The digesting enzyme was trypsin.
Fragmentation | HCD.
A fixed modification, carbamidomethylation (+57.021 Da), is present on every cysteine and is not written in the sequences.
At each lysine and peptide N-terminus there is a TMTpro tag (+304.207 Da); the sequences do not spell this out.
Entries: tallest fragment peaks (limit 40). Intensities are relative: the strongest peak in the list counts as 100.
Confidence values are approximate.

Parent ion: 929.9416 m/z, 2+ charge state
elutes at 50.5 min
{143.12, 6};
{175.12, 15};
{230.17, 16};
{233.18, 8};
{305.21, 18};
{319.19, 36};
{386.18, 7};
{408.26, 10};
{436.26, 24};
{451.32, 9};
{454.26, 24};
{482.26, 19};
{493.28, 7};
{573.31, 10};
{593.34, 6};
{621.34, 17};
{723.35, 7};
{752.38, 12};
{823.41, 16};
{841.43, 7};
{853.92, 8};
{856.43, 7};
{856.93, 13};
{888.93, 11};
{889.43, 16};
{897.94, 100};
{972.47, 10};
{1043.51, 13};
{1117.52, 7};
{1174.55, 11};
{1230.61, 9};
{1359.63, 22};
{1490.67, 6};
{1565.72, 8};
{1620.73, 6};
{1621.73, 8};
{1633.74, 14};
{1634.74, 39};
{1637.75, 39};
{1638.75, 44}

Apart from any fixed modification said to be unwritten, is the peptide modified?
Yes, specifically oxidation on M6.

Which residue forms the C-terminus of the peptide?
It is arginine (R).

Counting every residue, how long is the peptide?
A total of 15 residues.

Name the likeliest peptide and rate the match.
MGQMAM(ox)GGAMGINNR
Confidence: secure, 98%

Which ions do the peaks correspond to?
m/z 897.94: p-64^2
m/z 436.26: b1
m/z 1359.63: y14-64
m/z 305.21: intact tag
m/z 621.34: b3
m/z 823.41: b5
m/z 889.43: y9
m/z 175.12: y1
m/z 1043.51: y11-64
m/z 752.38: b4
m/z 1174.55: y12-64
m/z 408.26: a1
m/z 972.47: y10-64
m/z 573.31: y5
m/z 493.28: b2
m/z 386.18: y3-17
m/z 593.34: a3

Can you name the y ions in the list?
y1, y5 and y9.

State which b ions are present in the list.
b1, b2, b3, b4 and b5.

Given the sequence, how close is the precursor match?
Since the calculated m/z is 929.9394, the error works out to +2.4 ppm.